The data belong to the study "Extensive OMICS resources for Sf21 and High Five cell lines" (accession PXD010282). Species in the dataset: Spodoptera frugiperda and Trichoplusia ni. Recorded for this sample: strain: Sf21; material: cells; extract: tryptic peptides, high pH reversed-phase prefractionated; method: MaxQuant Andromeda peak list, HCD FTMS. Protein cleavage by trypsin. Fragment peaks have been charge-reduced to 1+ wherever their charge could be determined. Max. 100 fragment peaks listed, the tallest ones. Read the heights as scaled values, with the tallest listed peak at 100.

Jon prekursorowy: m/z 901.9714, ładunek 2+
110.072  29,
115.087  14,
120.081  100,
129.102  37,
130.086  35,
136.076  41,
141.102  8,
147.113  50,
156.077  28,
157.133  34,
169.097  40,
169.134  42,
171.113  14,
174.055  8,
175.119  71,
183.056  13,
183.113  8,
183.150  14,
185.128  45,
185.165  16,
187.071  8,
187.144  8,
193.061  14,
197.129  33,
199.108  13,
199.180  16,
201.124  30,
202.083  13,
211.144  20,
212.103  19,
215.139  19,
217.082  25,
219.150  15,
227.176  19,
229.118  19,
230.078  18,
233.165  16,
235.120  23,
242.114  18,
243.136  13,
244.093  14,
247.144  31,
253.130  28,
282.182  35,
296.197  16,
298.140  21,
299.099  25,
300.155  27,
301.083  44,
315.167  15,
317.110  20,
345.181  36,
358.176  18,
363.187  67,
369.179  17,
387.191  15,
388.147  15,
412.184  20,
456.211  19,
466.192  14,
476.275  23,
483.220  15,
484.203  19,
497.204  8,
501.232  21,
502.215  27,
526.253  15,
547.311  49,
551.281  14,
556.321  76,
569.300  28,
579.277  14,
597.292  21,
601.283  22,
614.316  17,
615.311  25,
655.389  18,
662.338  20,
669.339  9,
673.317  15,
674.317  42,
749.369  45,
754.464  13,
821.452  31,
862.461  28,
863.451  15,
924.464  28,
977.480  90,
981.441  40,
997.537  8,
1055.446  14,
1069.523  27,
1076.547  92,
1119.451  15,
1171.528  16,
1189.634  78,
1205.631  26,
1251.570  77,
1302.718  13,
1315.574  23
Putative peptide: LADNSLLVDISDALSEK
Match probability: 95%
Modified residues: none; Chemical formula: C77H131N19O30; Theoretical neutral mass: 1801.9309 Da; Mass error: -1.5 ppm; Intensity explained: 37%; Observed mass: 1801.928 Da; Peptide ends: one end was not made by the enzyme; Stretches of unproven order: L1-A2, N4-S5, S15-E16
Assignments: {"y1-18": 129.10, "y1-17": 130.09, "y1": 147.11, "a2": 157.13, "b2": 185.13, "int. DNS-18": 299.10, "b3": 300.16, "int. NSL": 315.17, "int. DNS": 317.11, "y3-18": 345.18, "y3": 363.19, "int. ISDA": 387.19, "int. ADNS": 388.15, "y4": 476.28, "b5-18": 483.22, "b5-17": 484.20, "b5": 501.23, "y5": 547.31, "b6-17": 597.29, "b6": 614.32, "y6": 662.34, "y7": 749.37, "y8": 862.46, "b9-17": 924.46, "y9": 977.48, "y10": 1076.55, "y11": 1189.63, "y12": 1302.72}